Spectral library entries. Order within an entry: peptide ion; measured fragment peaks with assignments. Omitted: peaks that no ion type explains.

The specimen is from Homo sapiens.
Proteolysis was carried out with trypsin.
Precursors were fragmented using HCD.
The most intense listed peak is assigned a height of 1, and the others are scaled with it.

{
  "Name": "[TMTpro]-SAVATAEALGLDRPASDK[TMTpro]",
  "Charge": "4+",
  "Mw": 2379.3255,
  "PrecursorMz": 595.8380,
  "peak_list": {"145.10": [0.117, "internal-AT-28"], "155.08": [0.228, "internal-AT-18"], "173.09": [0.217, "internal-AT"], "201.09": [0.271, "internal-AE"], "302.13": [0.091, "internal-TAE"], "305.21": [0.116, "tag ion"], "392.25": [0.089, "b1"], "442.24": [0.063, "internal-GLDR"], "451.32": [0.232, "y1"], "463.28": [0.526, "b2"], "489.29": [0.172, "y6^2+"], "534.36": [0.078, "a3"], "546.80": [0.119, "y7^2+"], "562.35": [0.817, "b3"], "603.34": [0.155, "y8^2+"], "631.85": [1.000, "y9^2+"], "633.39": [0.766, "b4"], "653.38": [0.063, "y3"], "688.40": [0.396, "y10^2+"], "716.42": [0.403, "b5-18"], "723.91": [0.264, "y11^2+"], "724.41": [0.282, "y4"], "734.44": [0.339, "b5"], "787.46": [0.057, "b6-18"], "788.43": [0.150, "y12^2+"], "805.48": [0.159, "b6"], "821.46": [0.177, "y5"], "823.95": [0.060, "y13^2+"], "824.46": [0.094, "y13^2+ iso1"], "934.51": [0.099, "b7"], "1005.55": [0.067, "b8"]}
}
Assignment confidence: confident, 99%

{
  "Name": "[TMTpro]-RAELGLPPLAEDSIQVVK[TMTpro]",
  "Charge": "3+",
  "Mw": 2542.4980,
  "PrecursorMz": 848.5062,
  "peak_list": {"112.09": [0.080, "immonium R-17"], "305.21": [0.253, "tag ion"], "308.20": [0.068, "internal-LPP"], "451.32": [1.000, "y1"], "472.80": [0.144, "b6^2+"], "521.32": [0.316, "b7^2+"], "550.39": [0.614, "y2"], "569.85": [0.099, "b8^2+"], "623.30": [0.168, "internal-PPLAED"], "626.39": [0.167, "b9^2+"], "626.89": [0.248, "b9^2+ iso1"], "649.46": [0.345, "y3"], "661.40": [0.079, "b3"], "661.91": [0.159, "b10^2+"], "662.41": [0.192, "b10^2+ iso1"], "726.43": [0.084, "b11^2+"], "760.49": [0.177, "y4-17"], "777.52": [0.270, "y4"], "783.94": [0.264, "b12^2+"], "814.47": [0.101, "b5-17"], "818.46": [0.148, "b13-18^2+"], "818.96": [0.227, "b13-18^2+ iso1"], "827.46": [0.251, "b13^2+"], "827.96": [0.309, "b13^2+ iso1"], "831.50": [0.141, "b5"], "875.50": [0.104, "b14-17^2+"], "916.59": [0.467, "a6"], "944.59": [0.489, "b6"], "1566.88": [0.094, "b12"], "1567.89": [0.129, "b12 iso1"]}
}
Assignment confidence: confident, 99%

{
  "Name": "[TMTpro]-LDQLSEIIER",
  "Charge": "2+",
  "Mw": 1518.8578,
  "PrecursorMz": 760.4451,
  "peak_list": {"175.12": [0.892, "y1"], "287.13": [0.112, "y2-17"], "305.22": [0.283, "tag ion"], "390.31": [0.105, "a1"], "418.30": [0.242, "b1"], "530.33": [0.369, "y4"], "533.33": [0.454, "b2"], "661.38": [0.331, "b3"], "746.40": [0.147, "y6"], "774.47": [0.166, "b4"], "859.49": [0.117, "y7"], "861.50": [0.115, "b5"], "969.53": [0.133, "y8-18"], "970.52": [0.253, "y8-17"], "972.53": [0.118, "b6-18"], "987.55": [1.000, "y8"], "990.54": [0.432, "b6"], "1102.57": [0.305, "y9"], "1103.62": [0.186, "b7"]}
}
Assignment confidence: fairly confident, 90%